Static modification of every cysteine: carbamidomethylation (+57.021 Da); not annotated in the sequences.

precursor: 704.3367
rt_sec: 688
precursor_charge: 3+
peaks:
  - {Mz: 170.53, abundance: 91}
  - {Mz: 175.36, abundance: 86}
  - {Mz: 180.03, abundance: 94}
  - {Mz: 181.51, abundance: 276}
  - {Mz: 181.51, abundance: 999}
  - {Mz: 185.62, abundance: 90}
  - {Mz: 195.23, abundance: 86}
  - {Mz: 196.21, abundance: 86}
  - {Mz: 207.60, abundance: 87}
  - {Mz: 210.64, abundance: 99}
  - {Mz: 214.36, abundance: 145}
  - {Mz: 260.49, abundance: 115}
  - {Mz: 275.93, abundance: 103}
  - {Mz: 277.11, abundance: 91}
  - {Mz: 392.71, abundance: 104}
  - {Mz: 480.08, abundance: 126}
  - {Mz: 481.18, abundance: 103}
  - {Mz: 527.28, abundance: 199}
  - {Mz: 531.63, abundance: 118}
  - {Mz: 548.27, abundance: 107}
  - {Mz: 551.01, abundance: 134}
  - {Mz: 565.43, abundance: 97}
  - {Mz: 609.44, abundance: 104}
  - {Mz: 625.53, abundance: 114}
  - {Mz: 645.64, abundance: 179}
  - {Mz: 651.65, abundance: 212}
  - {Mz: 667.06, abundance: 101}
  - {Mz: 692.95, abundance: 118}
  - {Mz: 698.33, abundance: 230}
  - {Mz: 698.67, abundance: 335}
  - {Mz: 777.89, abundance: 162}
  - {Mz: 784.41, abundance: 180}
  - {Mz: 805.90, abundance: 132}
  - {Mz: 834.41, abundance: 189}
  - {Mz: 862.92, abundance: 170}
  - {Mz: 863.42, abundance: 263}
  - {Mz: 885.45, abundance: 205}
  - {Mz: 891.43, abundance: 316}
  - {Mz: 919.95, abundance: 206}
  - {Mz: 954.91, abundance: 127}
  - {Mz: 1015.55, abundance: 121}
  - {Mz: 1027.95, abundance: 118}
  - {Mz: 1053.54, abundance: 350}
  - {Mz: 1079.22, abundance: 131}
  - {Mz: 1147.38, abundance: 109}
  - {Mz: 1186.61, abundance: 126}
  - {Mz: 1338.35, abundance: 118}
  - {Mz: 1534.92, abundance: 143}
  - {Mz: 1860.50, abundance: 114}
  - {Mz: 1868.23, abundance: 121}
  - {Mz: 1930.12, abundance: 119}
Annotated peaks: {"y6": 784.41, "y6²⁺": 392.71, "y7": 885.45, "y9": 1053.54, "y9²⁺": 527.28, "y17²⁺": 805.90, "y18²⁺": 834.41, "y19²⁺": 862.92, "y20²⁺": 891.43, "y21²⁺": 919.95, "y23³⁺": 651.65, "precursor-H2O³⁺": 698.33, "precursor-NH3³⁺": 698.67, "y19²⁺ 13C": 863.42}
Peptide call: TGGGGGGGGGGGGGSKPATPQQQQR (fairly high)
Calculated monoisotopic mass: 2109.9900 Da
Protein: Uncharacterized protein (CHLRE_15g639100v5, A0A2K3CWR1)
Protein positions: 166-190

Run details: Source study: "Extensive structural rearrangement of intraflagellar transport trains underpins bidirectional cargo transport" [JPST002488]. This one is from Chlamydomonas reinhardtii. Recorded for this sample: strain: CC-4422 (dhc1b-3, mt+); genotype: dhc1b-3 temperature-sensitive dynein-2 heavy chain mutant; material: cilia; treatment: 34 °C for 10 hours, in situ DSSO cross-linking; medium: Tris-acetate-phosphate (TAP); extract: DSSO cross-linked peptides, size exclusion chromatography fraction; fraction: SEC B12. Protease used: trypsin. Note that the instrument was Orbitrap Eclipse.